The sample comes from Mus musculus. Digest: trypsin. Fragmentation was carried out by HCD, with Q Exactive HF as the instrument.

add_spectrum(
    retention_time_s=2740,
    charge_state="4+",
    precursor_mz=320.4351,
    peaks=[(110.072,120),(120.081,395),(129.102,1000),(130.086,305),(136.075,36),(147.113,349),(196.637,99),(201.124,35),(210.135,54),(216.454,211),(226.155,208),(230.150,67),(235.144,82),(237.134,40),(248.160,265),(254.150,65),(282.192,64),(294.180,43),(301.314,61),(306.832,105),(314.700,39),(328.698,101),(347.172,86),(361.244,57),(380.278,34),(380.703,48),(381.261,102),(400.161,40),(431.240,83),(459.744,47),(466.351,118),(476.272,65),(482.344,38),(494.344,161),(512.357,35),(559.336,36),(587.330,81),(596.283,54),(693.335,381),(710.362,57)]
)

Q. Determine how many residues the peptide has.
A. It has 11 residues.

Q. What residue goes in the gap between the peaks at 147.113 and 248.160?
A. That is a gap of 101.047, so it matches threonine (T) (residue mass 101.048).

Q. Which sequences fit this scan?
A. {"PKPPVHFDITK": 0.99}

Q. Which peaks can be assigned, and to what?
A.
m/z 110.072: imm. H
m/z 120.081: imm. F
m/z 129.102: y1-H2O
m/z 130.086: y1-NH3
m/z 147.113: y1
m/z 226.155: b2
m/z 230.150: y2-H2O
m/z 237.134: internal VH
m/z 248.160: y2
m/z 294.180: internal PPV
m/z 306.832: b8³⁺
m/z 328.698: b6²⁺
m/z 361.244: y3
m/z 380.703: y6²⁺
m/z 400.161: internal HFD
m/z 431.240: internal PPVH
m/z 459.744: b8²⁺
m/z 476.272: y4
m/z 596.283: internal PVHFD
m/z 693.335: internal PPVHFD